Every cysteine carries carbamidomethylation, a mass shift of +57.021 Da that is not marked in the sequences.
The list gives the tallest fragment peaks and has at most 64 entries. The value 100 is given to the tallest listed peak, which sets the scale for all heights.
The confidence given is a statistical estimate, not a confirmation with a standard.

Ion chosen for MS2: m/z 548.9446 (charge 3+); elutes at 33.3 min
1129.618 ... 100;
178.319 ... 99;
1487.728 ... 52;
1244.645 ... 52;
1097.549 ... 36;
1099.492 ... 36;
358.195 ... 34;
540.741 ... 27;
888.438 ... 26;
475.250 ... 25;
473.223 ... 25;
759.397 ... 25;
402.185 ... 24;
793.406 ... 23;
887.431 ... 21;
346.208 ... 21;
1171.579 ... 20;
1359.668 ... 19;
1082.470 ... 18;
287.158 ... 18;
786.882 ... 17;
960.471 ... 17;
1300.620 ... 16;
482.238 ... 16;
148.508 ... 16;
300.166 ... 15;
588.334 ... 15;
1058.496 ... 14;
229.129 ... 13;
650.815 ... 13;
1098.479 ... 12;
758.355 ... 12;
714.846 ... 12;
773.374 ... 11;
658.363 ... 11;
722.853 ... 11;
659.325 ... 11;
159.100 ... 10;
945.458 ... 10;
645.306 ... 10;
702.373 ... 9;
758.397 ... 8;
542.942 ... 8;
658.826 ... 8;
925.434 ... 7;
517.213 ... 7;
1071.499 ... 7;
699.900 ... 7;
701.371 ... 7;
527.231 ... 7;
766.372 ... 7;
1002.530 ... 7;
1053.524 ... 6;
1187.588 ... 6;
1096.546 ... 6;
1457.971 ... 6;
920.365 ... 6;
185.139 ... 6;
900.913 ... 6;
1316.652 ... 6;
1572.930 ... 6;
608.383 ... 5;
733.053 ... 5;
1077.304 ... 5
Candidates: {"LSQELNGELKDDQR": "confident"}
Theoretical neutral mass: 1643.8115 Da
Mass error: +0.3 ppm
Share of listed intensity explained: 57%
Bonds covered: 13 of 13
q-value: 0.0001
Assigned peaks:
1129.618 ... 100 c10+;
178.319 ... 99 none;
1487.728 ... 52 c13+;
1244.645 ... 52 c11+;
1097.549 ... 36 none;
1099.492 ... 36 none;
358.195 ... 34 none;
540.741 ... 27 none;
888.438 ... 26 c8+;
475.250 ... 25 c4+;
473.223 ... 25 none;
759.397 ... 25 c7+;
402.185 ... 24 z3+;
793.406 ... 23 none;
887.431 ... 21 z7+;
346.208 ... 21 c3+;
1171.579 ... 20 z10+;
1359.668 ... 19 c12+;
1082.470 ... 18 none;
287.158 ... 18 z2+;
786.882 ... 17 none;
960.471 ... 17 y8+;
1300.620 ... 16 z11+;
482.238 ... 16 y12+++;
148.508 ... 16 none;
300.166 ... 15 none;
588.334 ... 15 c5+;
1058.496 ... 14 z9+;
229.129 ... 13 none;
650.815 ... 13 z11++;
1098.479 ... 12 none;
758.355 ... 12 z13++;
714.846 ... 12 z12++;
773.374 ... 11 none;
658.363 ... 11 none;
722.853 ... 11 y12++;
659.325 ... 11 y11++ isotope;
159.100 ... 10 z1+;
945.458 ... 10 z8+H+;
645.306 ... 10 z5+;
702.373 ... 9 c6+;
758.397 ... 8 z6+;
542.942 ... 8 precursor-H2O+++;
658.826 ... 8 y11++;
925.434 ... 7 none;
517.213 ... 7 z4+;
1071.499 ... 7 none;
699.900 ... 7 none;
701.371 ... 7 c6-H+;
527.231 ... 7 none;
766.372 ... 7 y13++;
1002.530 ... 7 none;
1053.524 ... 6 none;
1187.588 ... 6 y10+;
1096.546 ... 6 none;
1457.971 ... 6 none;
920.365 ... 6 none;
185.139 ... 6 none;
900.913 ... 6 none;
1316.652 ... 6 y11+;
1572.930 ... 6 none;
608.383 ... 5 none;
733.053 ... 5 none;
1077.304 ... 5 none

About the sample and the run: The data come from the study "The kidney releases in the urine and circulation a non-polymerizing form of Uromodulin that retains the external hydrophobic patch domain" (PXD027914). Conditions of this sample: organism: Homo sapiens; method: Orbitrap Fusion Lumos, trypsin digest, EThcD. Digestion was done with trypsin. Fragmentation mode: EThcD.